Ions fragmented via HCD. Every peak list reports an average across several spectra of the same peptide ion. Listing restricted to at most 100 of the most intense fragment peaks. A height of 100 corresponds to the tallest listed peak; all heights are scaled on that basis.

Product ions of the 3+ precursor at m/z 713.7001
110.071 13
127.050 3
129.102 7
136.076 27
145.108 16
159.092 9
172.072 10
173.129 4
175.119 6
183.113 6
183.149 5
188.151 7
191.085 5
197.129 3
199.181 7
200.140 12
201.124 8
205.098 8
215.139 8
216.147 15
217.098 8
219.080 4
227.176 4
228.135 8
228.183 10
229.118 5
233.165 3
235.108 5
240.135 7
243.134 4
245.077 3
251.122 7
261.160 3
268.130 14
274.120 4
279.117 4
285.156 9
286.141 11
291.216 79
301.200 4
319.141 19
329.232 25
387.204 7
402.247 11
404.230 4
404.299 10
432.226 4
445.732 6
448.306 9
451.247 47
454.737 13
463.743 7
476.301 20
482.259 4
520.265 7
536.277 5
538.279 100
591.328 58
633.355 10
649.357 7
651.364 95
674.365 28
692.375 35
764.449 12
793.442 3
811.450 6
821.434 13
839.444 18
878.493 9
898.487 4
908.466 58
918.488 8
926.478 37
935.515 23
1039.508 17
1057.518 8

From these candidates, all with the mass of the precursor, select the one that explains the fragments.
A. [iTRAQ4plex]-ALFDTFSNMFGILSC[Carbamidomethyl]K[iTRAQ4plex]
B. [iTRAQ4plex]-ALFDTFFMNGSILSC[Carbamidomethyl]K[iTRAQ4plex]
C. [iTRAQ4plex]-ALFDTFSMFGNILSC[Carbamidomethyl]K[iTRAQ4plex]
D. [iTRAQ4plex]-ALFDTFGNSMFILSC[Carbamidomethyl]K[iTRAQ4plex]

C
b and y ions matched in the spectrum: 12 for A, 13 for B, 15 for C and 11 for D.

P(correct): 99%
What each peak is:
| m/z | ion |
|---|---|
| 291.22 | y1 +K[iTRAQ4plex] |
| 451.25 | y2 +C[Carbamidomethyl] |
| 538.28 | y3 +S |
| 651.36 | y4 +L |
| 764.45 | y5 +I |
| 878.49 | y6 +N |
| 935.52 | y7 +G |
| 216.15 | b1 +[iTRAQ4plex]-A |
| 329.23 | b2 +L |
| 476.30 | b3 +F |
| 591.33 | b4 +D |
| 692.38 | b5 +T |
| 839.44 | b6 +F |
| 926.48 | b7 +S |
| 1057.52 | b8 +M |
| 520.27 | y3-H2O |
| 633.36 | y4-H2O |
| 918.49 | y7-NH3 |
| 674.37 | b5-H2O |
| 821.43 | b6-H2O |
| 908.47 | b7-H2O |
| 1039.51 | b8-H2O |
| 188.15 | a1 |
| 448.31 | a3 |
| 811.45 | a6 |
| 898.49 | a7 |
| 172.07 | internal GN |
| 173.13 | internal LS-CO |
| 183.11 | internal LS-H2O |
| 191.09 | internal SM-CO |
| 199.18 | internal IL-CO |
| 200.14 | internal NI-CO |
| 201.12 | internal LS |
| 205.10 | internal FG |
| 217.10 | internal FS-H2O |
| 219.08 | internal SM |
| 227.18 | internal IL |
| 228.14 | internal NI |
| 233.17 | internal LF-CO |
| 235.11 | internal FS |
| 251.12 | internal MF-CO |
| 261.16 | internal LF |
| 279.12 | internal MF |
| 285.16 | internal GNI |
| 319.14 | internal FGN |
| 432.23 | internal FGNI |
| 145.11 | intact tag |